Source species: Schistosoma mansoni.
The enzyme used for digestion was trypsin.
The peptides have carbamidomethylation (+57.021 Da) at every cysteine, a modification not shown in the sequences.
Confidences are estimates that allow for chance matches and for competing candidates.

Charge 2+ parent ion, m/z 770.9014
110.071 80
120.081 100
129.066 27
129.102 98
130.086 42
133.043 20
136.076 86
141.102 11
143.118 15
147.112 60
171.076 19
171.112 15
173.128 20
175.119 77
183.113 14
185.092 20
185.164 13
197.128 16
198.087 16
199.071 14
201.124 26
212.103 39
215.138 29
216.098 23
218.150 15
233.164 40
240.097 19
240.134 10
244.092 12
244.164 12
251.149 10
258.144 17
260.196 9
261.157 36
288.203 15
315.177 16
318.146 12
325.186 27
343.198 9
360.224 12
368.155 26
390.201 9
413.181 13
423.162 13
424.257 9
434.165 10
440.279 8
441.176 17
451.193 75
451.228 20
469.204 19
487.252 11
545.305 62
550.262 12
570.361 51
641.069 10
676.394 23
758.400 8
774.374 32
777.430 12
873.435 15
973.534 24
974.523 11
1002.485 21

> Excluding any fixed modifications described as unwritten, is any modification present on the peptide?
Yes, it bears cyclisation to pyroglutamate on the N-terminus.

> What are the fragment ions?
m/z 129.10: y1-H2O
m/z 130.09: y1-NH3
m/z 147.11: y1
m/z 212.10: a2
m/z 240.10: b2
m/z 325.19: int(PLN)
m/z 343.20: y3-NH3
m/z 360.22: y3
m/z 368.16: b3
m/z 424.26: int(PLNV)
m/z 451.19: b4-H2O
m/z 469.20: b4
m/z 550.26: b5-H2O
m/z 570.36: y5
m/z 973.53: y9

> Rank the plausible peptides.
* (pyro)-QQQTVSSTQPLNVK, probability 0.99

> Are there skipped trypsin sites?
No.

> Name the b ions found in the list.
b2, b3 and b4.